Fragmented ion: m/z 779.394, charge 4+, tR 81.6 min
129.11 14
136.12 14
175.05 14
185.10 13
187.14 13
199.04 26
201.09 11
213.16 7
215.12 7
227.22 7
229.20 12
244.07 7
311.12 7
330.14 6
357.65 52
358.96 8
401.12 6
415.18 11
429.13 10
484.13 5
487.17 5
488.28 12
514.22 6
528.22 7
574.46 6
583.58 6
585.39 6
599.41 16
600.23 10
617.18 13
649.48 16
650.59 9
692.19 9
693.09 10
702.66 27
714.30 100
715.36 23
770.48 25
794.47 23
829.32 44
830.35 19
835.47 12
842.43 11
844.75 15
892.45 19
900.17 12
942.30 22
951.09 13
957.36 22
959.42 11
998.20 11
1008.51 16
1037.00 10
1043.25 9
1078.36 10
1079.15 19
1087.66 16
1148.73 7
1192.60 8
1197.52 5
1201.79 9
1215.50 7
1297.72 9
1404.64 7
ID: VEQRTDLDKLVIEMETNGTIDPEEAIR (99%)
Mods: none | Formula: C131H220N36O49S | Calculated mass: 3113.5551 Da | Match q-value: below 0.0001 | Precursor neutral mass: 3113.547 Da | Residues whose order the peaks leave open: V1-L7, K9-L10, I12-E13, M14-T16, T19-I20, E24-I26
Fragment annotation: 714.30 y6 | 357.65 y6^2+ | 829.32 y7 | 770.48 b13^2+ | 715.36 y6 M+1 | 957.36 b8 | 830.35 y7 M+1 | 1008.51 b17^2+ | 649.48 b11^2+ | 175.05 y1 | 617.18 y5 | 951.09 b16^2+ | 488.28 y4 | 201.09 a2 | 959.42 y17^2+ | 415.18 y7^2+ | 842.43 b7 | 1037.00 b18^2+ | 1297.72 b11 | 514.22 b13^3+ | 1197.52 y11-NH3

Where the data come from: Protein digestion was performed with trypsin. Fragmentation by HCD; spectra measured on Orbitrap Fusion. Expect fragment mass errors of up to 0.5 m/z.